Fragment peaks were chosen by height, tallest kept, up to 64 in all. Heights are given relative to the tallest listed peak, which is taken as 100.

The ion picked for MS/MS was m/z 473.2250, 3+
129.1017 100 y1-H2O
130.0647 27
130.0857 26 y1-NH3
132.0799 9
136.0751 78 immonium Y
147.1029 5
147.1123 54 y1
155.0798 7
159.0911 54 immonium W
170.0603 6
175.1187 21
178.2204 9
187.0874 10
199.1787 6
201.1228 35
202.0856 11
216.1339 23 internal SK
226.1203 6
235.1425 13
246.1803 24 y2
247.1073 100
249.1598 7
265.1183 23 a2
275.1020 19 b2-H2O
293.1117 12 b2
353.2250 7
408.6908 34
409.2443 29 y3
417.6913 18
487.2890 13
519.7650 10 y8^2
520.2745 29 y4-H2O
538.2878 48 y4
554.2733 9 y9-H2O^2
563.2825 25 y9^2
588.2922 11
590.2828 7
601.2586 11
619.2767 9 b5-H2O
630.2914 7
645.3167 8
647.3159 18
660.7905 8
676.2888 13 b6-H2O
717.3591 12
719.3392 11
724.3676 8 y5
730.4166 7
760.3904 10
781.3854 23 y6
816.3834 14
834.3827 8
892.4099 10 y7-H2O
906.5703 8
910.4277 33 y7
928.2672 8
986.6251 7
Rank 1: EYSKEGWEYVK [very strong]
Modifications: none
Monoisotopic mass: 1416.6561 Da
Mass error: -2.1 ppm
Matched intensity: 57%
Backbone bonds with an ion: 9 of 10
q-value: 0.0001
Observed mass: 1416.653 Da

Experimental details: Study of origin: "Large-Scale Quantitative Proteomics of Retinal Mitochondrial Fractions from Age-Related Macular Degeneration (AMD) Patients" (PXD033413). Source organism: Homo sapiens. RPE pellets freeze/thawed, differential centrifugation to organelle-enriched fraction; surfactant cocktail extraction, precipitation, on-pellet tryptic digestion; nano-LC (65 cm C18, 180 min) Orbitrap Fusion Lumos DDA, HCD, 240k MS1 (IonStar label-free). Experimental condition: material: retinal pigment epithelium, organelle-enriched fraction; clinical group: no AMD (Minnesota Grading System stage 1). Enzyme used for proteolysis: trypsin. The mass spectrometer was Orbitrap Fusion Lumos.